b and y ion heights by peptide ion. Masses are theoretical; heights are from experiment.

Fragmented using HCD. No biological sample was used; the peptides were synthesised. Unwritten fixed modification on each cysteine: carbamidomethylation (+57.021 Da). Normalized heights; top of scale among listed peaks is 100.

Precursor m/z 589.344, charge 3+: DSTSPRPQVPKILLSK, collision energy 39
- 234.145/100 "y2"
- 147.113/52 "y1"
- 347.229/50 "y3"
- 798.545/46 "y7"
- 688.443/46 "y12++"
- 460.313/45 "y4"
- 203.066/45 "b2"
- 869.411/37 "b8"
- 573.397/32 "y5"
- 731.959/30 "y13++"
- 782.483/26 "y14++"
- 968.480/26 "b9"
- 399.776/24 "y7++"
- 701.492/16 "y6"
- 644.300/8 "b6"
- 1122.724/7 "y10"
- 653.859/6 "b12++"
- 304.114/4 "b3"
- 561.866/4 "y10++"
- 825.999/3 "y15++"
- 435.209/2 "b8++"
- 1065.532/2 "b10"
- 897.613/2 "y8"
- 710.401/2 "b13++"

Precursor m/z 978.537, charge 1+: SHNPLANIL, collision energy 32
- 339.141/100 "b3"
- 225.098/90 "b2"
- 640.403/61 "y6"
- 734.358/47 "b7"
- 847.442/42 "b8"
- 620.315/40 "b6"
- 549.278/40 "b5"
- 436.194/8 "b4"

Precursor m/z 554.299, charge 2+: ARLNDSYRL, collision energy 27
- 570.299/100 "b5"
- 538.298/86 "y4"
- 488.752/31 "b8++"
- 880.452/28 "y7"
- 767.368/17 "y6"
- 327.166/15 "y5++"
- 657.331/14 "b6"
- 820.395/13 "b7"
- 228.146/9 "b2"
- 653.325/6 "y5"
- 132.102/5 "y1"
- 451.266/4 "y3"
- 329.169/3 "b6++"
- 455.272/3 "b4"
- 518.780/3 "y8++"
- 288.203/2 "y2"
- 341.230/2 "b3"